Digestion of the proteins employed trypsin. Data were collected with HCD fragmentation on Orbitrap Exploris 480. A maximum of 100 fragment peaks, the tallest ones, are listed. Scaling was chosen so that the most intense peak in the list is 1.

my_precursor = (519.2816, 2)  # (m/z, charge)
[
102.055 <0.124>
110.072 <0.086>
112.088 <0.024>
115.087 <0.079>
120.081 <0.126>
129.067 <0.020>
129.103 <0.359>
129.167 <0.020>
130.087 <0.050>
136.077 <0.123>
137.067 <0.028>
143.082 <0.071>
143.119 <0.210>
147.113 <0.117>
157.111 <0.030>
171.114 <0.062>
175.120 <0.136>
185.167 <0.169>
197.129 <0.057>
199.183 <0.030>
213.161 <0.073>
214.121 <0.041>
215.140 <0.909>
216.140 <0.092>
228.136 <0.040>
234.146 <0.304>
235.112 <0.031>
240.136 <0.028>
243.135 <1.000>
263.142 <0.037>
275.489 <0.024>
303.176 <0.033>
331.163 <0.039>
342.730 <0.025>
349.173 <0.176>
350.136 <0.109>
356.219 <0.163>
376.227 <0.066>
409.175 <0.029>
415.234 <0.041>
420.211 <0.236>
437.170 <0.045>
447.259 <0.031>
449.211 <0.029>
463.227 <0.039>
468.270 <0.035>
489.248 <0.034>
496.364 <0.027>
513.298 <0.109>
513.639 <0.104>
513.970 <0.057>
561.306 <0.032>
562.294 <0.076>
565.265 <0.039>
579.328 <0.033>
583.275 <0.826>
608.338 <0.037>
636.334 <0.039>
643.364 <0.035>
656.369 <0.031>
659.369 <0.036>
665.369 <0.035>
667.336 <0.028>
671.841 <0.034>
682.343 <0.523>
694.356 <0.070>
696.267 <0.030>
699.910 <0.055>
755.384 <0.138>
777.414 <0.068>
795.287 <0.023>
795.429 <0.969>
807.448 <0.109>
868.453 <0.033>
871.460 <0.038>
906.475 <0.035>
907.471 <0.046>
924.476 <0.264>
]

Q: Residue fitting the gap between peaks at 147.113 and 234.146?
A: A gap of 87.033 fits serine (S), residue mass 87.032.

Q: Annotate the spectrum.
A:
| m/z | ion |
|---|---|
| 147.113 | y1 |
| 234.146 | y2 |
| 349.173 | y3 |
| 420.211 | y4 |
| 583.275 | y5 |
| 682.343 | y6 |
| 795.429 | y7 |
| 924.476 | y8 |
| 243.135 | b2 |
| 356.219 | b3 |
| 129.103 | y1-H2O |
| 130.087 | y1-NH3 |
| 331.163 | y3-H2O |
| 565.265 | y5-H2O |
| 777.414 | y7-H2O |
| 215.140 | a2 |
| 185.167 | int LV-CO |
| 213.161 | int LV |
| 263.142 | int VY |
| 350.136 | int YAD |
| 376.227 | int LVY |
| 437.170 | int YADS |
| 447.259 | int LVYA |
| 102.055 | imm. E |
| 136.077 | imm. Y |

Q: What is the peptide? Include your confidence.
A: LELVYADSK
Confidence in the match: 99%

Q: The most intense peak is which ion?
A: m/z 243.135 corresponds to b2, i.e. the first 2 residues (LE), charge 1+.